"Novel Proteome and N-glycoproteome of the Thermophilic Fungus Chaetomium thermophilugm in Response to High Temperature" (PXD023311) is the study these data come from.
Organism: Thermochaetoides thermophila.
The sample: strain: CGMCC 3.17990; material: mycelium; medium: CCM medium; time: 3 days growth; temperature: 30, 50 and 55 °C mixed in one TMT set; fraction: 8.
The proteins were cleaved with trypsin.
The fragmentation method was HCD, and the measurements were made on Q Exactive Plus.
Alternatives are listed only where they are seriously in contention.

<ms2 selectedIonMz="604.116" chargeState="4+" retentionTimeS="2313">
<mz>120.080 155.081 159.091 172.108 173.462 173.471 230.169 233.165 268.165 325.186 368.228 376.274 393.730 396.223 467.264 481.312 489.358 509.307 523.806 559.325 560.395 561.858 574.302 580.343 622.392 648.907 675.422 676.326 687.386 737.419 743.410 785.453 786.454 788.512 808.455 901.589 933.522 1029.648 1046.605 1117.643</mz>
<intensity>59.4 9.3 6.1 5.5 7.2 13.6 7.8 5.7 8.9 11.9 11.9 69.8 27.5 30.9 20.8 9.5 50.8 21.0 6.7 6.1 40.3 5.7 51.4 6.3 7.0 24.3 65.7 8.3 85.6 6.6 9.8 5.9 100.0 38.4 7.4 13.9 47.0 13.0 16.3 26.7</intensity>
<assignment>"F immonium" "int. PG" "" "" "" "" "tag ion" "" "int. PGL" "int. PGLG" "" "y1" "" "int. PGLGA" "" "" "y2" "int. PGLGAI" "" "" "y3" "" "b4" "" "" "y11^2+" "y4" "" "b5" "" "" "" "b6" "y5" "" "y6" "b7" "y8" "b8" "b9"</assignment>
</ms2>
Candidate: [TMT6plex]-SAADIVFLAPGLGAIIDALK[TMT6plex]
Chance of being right: 99%
PTMs: a TMT 6/10/11-plex tag on the N-terminus and a TMT 6/10/11-plex tag on K20
Molecular formula: C107[13C]8H191N23[15N]2O30
Matched intensity: 82%
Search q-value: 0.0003
Source protein: Plasma membrane ATPase (CTHT_0008510, G0S027)
Residues whose order the peaks leave open: S1-D4, P10-L12, G13-A14